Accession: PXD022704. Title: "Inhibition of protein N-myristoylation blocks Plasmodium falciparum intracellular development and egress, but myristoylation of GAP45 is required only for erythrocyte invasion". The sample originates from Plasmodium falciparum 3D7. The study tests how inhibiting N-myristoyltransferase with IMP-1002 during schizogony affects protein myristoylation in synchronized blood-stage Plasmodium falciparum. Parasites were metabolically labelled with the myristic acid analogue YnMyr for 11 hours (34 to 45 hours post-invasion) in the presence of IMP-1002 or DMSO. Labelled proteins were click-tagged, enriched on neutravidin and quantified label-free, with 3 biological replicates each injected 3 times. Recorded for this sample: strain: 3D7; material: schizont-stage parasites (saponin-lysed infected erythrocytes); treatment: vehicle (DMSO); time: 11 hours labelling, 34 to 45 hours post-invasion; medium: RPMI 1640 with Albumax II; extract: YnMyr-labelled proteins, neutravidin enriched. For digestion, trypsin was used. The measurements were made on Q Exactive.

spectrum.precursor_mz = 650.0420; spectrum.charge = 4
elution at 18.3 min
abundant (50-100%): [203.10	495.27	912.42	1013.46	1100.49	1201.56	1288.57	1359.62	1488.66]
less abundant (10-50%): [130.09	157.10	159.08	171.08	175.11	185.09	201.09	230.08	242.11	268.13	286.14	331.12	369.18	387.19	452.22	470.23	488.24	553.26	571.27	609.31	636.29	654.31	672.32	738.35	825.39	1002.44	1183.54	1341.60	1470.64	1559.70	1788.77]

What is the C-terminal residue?
K, that is, lysine.

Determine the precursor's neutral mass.
2596.139 Da, obtained as 4 × (m/z − 1.00728).

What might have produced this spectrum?
TTTTTTTTNDAEASTSTSSENPNHK (99%)

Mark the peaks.
* 1359.62 = y13
* 1288.57 = y12
* 1100.49 = y10
* 912.42 = y8
* 1488.66 = y14
* 495.27 = y4
* 1013.46 = y9
* 203.10 = b2
* 1559.70 = y15
* 825.39 = y7
* 175.11 = a2
* 185.09 = b2-H2O
* 1470.64 = y14-H2O
* 130.09 = y1-NH3
* 286.14 = b3-H2O
* 387.19 = b4-H2O
* 609.31 = y5
* 1788.77 = y17
* 201.09 = internal AE
* 1183.54 = y11-H2O
* 331.12 = internal TND
* 738.35 = y6
* 488.24 = b5-H2O
* 159.08 = internal AS
* 1341.60 = y13-H2O
* 230.08 = internal ND

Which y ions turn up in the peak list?
y4, y5, y6, y7, y8, y9, y10, y12, y13, y14, y15 and y17.

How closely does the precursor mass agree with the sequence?
The error is +0.6 ppm relative to the theoretical m/z of 650.0416.

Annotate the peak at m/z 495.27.
m/z 495.27 is due to y4, that is, the last 4 residues (PNHK), charge 1+.

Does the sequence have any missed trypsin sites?
The peptide contains none.